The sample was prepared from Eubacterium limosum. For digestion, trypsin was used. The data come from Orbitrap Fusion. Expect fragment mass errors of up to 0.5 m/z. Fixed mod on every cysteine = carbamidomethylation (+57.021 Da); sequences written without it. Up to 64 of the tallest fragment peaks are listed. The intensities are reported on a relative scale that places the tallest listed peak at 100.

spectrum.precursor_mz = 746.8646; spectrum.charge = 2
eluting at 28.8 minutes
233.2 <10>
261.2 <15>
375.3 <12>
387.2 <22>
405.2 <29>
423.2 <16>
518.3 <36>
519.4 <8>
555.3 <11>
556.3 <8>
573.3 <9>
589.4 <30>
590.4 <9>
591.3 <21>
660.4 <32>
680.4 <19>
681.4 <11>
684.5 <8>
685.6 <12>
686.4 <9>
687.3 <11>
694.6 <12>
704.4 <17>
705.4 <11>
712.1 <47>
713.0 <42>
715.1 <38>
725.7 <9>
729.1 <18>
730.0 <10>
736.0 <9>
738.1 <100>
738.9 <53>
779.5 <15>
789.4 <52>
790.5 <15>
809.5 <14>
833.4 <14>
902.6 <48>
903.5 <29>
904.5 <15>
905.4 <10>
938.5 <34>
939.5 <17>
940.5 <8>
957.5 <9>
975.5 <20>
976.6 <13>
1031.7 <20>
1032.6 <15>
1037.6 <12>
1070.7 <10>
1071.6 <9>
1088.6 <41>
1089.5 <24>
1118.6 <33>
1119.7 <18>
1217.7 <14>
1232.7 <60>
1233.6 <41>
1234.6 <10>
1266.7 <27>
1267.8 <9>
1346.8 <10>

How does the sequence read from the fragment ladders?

The precursor m/z of 746.8646 at charge 2+ translates to a neutral mass of 1491.715 Da.

y series | from C-terminus | start H2O + H+ (19.018):
y? 405.2: +386.2 = residues not identified by this step
y? 518.3: +113.1 = L/I
y? 589.4: +71.1 = A
y? 660.4: +71.0 = A
y? 789.4: +129.0 = E
y? 902.6: +113.2 = L/I
y? 1031.7: +129.1 = E
y? 1118.6: +86.9 = S
y? 1232.7: +114.1 = N
MH+ exceeds the last y ion by 260.0, corresponding to possibly E + M, or F + L/I, or L/I + M(+15.99), or P + Y

b series, N-terminal end first, starting from the mass of a proton (1.007):
b2 261.2: +260.2 = possibly E + M, or F + L/I, or L/I + M(+15.99), or P + Y
b3 375.3: +114.1 = N
b5 591.3: +216.0 = possibly D + T, or E + S
b6 704.4: +113.1 = L/I
b7 833.4: +129.0 = E
b9 975.5: +142.1 = a mass that would fit A + A
b10 1088.6: +113.1 = L/I
b11 1217.7: +129.1 = E
b12 1346.8: +129.1 = E
Subtracting water and the last b ion from MH+: 127.9 = K/Q

Sequence with mass gaps: <gap 260.2>NSELEAALEE(K/Q). Read L as L or I.

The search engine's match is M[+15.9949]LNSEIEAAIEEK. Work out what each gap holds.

260.2: M[+15.9949]L, 260.119 by calculation
Calculated mass 1491.713 Da; observed 1491.715 Da.

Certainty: firm, 99%
Fragment ions: prec-H2O(2+) at 738.1; y11 at 1232.7; y7 at 789.4; y8 at 902.6; y11 isotope at 1233.6; b10 at 1088.6; y4 at 518.3; y10 at 1118.6; y6 at 660.4; y5 at 589.4; y3 at 405.2; y8 isotope at 903.5; b10 isotope at 1089.5; b5 at 591.3; b9 at 975.5; y9 at 1031.7; y10 isotope at 1119.7; b6 at 704.4; y7 isotope at 790.5; y9 isotope at 1032.6; b2 at 261.2; b7 at 833.4; b11 at 1217.7; b9 isotope at 976.6; b3 at 375.3; b6-NH3 at 687.3; a2 at 233.2; b12 at 1346.8; y5 isotope at 590.4; b5-H2O at 573.3; b9-H2O at 957.5; y4 isotope at 519.4